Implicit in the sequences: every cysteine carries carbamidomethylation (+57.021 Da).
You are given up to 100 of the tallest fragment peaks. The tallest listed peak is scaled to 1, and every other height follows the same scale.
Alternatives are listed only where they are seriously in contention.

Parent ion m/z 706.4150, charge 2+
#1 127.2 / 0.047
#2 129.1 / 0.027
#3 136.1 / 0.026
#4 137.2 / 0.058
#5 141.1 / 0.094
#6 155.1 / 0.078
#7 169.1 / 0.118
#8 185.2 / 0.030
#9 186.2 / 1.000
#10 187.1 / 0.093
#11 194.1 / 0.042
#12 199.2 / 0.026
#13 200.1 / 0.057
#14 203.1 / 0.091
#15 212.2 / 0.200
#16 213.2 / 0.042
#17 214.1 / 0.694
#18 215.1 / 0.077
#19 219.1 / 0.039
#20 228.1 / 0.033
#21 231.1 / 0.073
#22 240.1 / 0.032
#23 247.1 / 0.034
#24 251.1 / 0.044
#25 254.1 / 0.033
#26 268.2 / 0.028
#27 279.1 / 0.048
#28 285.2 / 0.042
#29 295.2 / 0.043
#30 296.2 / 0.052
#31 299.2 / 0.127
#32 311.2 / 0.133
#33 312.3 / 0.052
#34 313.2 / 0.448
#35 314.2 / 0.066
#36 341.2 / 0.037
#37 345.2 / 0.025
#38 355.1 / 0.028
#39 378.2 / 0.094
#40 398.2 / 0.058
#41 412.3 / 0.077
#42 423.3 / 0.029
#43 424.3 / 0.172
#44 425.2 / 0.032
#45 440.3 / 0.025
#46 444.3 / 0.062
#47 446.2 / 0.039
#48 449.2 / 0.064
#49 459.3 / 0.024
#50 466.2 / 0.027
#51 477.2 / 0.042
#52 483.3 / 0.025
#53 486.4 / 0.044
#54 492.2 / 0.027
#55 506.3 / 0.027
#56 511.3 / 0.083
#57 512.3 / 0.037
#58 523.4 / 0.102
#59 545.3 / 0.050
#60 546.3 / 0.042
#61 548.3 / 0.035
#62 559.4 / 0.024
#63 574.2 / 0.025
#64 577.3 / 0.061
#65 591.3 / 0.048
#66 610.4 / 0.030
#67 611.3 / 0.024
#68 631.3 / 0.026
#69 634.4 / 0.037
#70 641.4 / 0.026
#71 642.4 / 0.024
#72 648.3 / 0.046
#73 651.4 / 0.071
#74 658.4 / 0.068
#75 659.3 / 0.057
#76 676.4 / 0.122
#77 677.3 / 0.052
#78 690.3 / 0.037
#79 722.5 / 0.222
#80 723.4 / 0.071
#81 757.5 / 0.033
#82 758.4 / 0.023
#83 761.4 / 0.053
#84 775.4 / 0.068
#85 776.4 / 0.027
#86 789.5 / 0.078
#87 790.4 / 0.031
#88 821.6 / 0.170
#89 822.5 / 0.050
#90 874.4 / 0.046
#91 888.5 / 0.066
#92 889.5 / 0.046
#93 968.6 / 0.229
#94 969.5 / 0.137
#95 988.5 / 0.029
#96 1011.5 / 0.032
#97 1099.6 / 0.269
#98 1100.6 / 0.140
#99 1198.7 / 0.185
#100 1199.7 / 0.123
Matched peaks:
155.1  y1
186.2  a2
194.1  y2-H2O
212.2  y2
214.1  b2
285.2  a3
295.2  b3-H2O
296.2  b3-NH3
311.2  y3
313.2  b3
424.3  y4
425.2  y4 isotope
444.3  b4
506.3  y5-NH3
523.4  y5
574.2  b5-NH3
591.3  b5
634.4  y6-NH3
651.4  y6
690.3  b6
722.5  y7
723.4  y7 isotope
761.4  b7
821.6  y8
822.5  y8 isotope
889.5  b8
968.6  y9
969.5  y9 isotope
988.5  b9
1099.6  y10
1100.6  y10 isotope
1198.7  y11
1199.7  y11 isotope
Ranking:
* NVVMFVAQVLVGK(+8.01) - 99%
Modifications: a heavy SILAC label on K13 | Molecular formula: C59[13C]6H110N14[15N]2O16S | Calculated mass: 1410.8148 Da | Matched intensity: 61% | Protein: Zinc finger CCCH-type antiviral protein 1 (ZC3HAV1, Q7Z2W4) | Location: 837-849 | Stretches of unproven order: N1-V2

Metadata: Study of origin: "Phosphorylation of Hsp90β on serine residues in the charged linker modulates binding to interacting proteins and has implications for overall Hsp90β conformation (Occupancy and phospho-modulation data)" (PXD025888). The sample analysed here came from Homo sapiens. What were the spectra measured on? Orbitrap Fusion. MS2 resolution: low (0.5 m/z tolerance).